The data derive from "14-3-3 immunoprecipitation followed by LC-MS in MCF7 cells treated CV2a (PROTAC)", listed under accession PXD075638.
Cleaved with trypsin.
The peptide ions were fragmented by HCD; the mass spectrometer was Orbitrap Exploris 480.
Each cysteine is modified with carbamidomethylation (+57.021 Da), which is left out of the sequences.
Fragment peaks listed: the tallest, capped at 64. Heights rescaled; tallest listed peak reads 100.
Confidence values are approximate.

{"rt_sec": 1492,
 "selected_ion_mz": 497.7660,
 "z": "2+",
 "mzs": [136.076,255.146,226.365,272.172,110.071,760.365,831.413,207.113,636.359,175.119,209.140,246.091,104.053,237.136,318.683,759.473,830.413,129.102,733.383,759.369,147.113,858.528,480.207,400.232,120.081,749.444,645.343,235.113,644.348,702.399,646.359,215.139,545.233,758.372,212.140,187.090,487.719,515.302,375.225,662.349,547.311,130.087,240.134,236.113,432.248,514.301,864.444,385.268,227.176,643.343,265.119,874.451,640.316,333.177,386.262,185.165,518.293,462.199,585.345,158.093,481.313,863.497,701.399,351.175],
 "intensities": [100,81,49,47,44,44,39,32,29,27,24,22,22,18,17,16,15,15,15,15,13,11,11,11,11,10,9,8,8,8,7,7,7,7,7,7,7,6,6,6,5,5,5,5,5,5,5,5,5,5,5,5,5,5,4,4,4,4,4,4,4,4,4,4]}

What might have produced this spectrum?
{"MNIHVQPR": "very high"}

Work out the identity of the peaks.
175.119 -> y1, 272.172 -> y2, 400.232 -> y3, 636.359 -> y5, 318.683 -> y5^2, 749.444 -> y6, 375.225 -> y6^2, 432.248 -> y7^2, 246.091 -> b2, 158.093 -> y1-NH3, 255.146 -> y2-NH3, 104.053 -> imm M, 110.071 -> imm H

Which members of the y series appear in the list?
y1, y2, y3, y5, y6 and y7.